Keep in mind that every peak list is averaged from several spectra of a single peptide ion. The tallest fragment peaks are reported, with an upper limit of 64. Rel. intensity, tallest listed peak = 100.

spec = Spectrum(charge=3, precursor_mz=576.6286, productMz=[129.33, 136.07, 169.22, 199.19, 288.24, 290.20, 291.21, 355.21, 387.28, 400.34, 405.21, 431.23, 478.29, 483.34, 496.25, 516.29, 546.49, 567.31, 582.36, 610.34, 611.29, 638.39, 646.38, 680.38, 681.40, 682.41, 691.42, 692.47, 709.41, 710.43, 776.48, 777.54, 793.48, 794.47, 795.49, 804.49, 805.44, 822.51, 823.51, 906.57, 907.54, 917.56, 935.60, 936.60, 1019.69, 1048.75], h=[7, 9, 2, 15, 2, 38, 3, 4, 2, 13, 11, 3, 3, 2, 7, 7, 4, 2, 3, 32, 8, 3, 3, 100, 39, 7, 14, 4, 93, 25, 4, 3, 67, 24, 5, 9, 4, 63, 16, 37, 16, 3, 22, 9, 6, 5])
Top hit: AHTDAGGVILLFQDDR (confidence 99%)
Bonds covered: 8 of 15 | Order not shown by the fragments: A1-A5, F12-Q13, D15-R16
Ions assigned: 290.20 is y2, 355.21 is b8^2+, 387.28 is y3-H2O, 405.21 is y3, 478.29 is b5-H2O, 496.25 is b5, 582.36 is a7, 610.34 is b7, 611.29 is b7 iso1, 680.38 is y5, 681.40 is y5 iso1, 691.42 is b8-H2O, 692.47 is b8-H2O iso1, 709.41 is b8, 710.43 is b8 iso1, 776.48 is y6-NH3, 793.48 is y6, 794.47 is y6 iso1, 804.49 is b9-H2O, 805.44 is b9-H2O iso1, 822.51 is b9, 823.51 is b9 iso1, 906.57 is y7, 907.54 is y7 iso1, 917.56 is b10-H2O, 935.60 is b10, 936.60 is b10 iso1, 1019.69 is y8, 1048.75 is b11

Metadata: The analysed material came from Zea mays. How were the ions fragmented? By HCD. Expect fragment mass errors of up to 0.5 m/z.